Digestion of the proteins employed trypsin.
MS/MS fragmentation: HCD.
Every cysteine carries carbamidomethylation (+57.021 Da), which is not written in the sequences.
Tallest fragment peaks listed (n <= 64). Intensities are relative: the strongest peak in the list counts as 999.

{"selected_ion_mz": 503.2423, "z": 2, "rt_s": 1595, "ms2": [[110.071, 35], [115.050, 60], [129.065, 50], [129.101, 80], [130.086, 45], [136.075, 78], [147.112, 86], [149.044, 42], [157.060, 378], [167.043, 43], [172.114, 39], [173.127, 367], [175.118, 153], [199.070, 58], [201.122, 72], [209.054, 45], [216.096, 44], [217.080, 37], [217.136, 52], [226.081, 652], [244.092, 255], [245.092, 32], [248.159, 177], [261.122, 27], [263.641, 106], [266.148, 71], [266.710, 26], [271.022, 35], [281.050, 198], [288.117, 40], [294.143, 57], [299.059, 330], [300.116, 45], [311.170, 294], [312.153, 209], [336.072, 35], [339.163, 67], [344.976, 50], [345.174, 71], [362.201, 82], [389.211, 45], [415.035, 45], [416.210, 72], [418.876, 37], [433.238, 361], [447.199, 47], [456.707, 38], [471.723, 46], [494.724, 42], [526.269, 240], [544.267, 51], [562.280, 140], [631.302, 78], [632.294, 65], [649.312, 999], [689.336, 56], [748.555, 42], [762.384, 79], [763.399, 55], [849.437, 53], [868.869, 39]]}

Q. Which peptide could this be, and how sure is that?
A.
* (ac)-NSLSEANTK | 0.99

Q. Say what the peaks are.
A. 147.11 y1+ +K, 248.16 y2+ +T, 362.20 y3+ +N, 433.24 y4+ +A, 562.28 y5+ +E, 649.31 y6+ +S, 157.06 b1+ +(ac)-N, 244.09 b2+ +S, 129.10 y1-H2O+, 130.09 y1-NH3+, 345.17 y3-NH3+, 416.21 y4-NH3+, 544.27 y5-H2O+, 631.30 y6-H2O+, 226.08 b2-H2O+, 339.16 b3-H2O+, 129.07 a1+, 216.10 a2+, 173.13 int SL-CO, 199.07 int SE-H2O, 201.12 int SL, 217.08 int SE, 288.12 int SEA

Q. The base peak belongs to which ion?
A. The ion observed at m/z 649.312 is y6+. It represents the last 6 residues (SEANTK), charge 1+.

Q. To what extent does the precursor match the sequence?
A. The theoretical value, m/z 503.2460, yields a relative error of -7.4 ppm.

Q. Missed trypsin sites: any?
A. None were missed.